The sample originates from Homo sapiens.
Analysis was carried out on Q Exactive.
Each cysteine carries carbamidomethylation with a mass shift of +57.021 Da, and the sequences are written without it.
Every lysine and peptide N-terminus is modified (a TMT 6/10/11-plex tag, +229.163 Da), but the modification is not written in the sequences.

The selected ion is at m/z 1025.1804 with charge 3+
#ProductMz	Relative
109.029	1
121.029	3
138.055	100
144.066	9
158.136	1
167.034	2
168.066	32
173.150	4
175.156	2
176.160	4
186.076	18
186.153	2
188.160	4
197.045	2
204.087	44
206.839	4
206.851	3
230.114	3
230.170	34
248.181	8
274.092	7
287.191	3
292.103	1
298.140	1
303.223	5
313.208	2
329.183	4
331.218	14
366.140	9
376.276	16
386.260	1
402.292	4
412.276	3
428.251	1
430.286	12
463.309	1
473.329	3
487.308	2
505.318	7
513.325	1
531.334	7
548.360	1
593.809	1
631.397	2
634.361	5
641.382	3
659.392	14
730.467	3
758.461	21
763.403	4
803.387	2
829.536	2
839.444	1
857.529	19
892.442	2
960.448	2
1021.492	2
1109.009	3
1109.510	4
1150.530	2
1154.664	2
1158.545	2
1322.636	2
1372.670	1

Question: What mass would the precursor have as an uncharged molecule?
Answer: 3072.519 Da, obtained as 3 × (m/z − 1.00728).

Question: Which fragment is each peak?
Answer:
y1+: 376.276
y2+: 505.318
y3+: 634.361
y4+: 763.403
y5+: 892.442
y6+: 1021.492
y7+: 1150.530
y11++: 803.387
y14++: 960.448
y17++: 1109.009
y18++: 1158.545
y21++: 1322.636
b1+: 331.218
b2+: 430.286
b3+: 531.334
b4+: 659.392
b5+: 758.461
b6+: 857.529
b9+: 1154.664
y2-H2O+: 487.308
b2-H2O+: 412.276
b3-H2O+: 513.325
b4-H2O+: 641.382
a1+: 303.223
a2+: 402.292
a4+: 631.397
a5+: 730.467
a6+: 829.536
internal-PAE: 298.140
internal-VTQ: 329.183
internal-VTQV: 428.251
whole tag: 230.170
y17++ isotope: 1109.510

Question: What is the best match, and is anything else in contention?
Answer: TVTQVVPAEGQENGQREEEEEEK 99%

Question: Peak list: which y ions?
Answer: y1, y2, y3, y4, y5, y6, y7, y11, y14, y17, y18 and y21.

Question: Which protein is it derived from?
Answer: Apoptotic chromatin condensation inducer in the nucleus (ACIN1, Q9UKV3), residues 920 to 942.